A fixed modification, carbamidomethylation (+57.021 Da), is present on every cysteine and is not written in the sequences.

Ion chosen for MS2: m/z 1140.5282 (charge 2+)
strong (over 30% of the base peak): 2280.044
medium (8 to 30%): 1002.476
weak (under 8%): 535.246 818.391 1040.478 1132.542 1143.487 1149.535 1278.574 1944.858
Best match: TVEAISQQYEEPSPSVDSSAR (high, 90%)
Mods: none
Elemental formula: C95H150N26O39
Precursor mass error: -5.9 ppm
Matched intensity: 96%
Cleavages seen: 5 of 20
Protein match: GTP cyclohydrolase II (PDIGIT_LOCUS6365, A0A9W4UE33)
Location: 75-95
Organism: Periconia digitata
Order not shown by the fragments: T1-V2, E3-E10, P12-S13, P14-V16, D17-R21
Identified fragments:
- y5, 535.246
- y8, 818.391
- y10, 1002.476
- y19++, 1040.478
- b10, 1149.535
- b11, 1278.574
- prec, 2280.044

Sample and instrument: Sampled organism(s): Periconia digitata. The sample: strain: Y3 (CNCM I-4278); material: mycelium. Cleavage enzyme: trypsin. Instrument used: timsTOF Pro.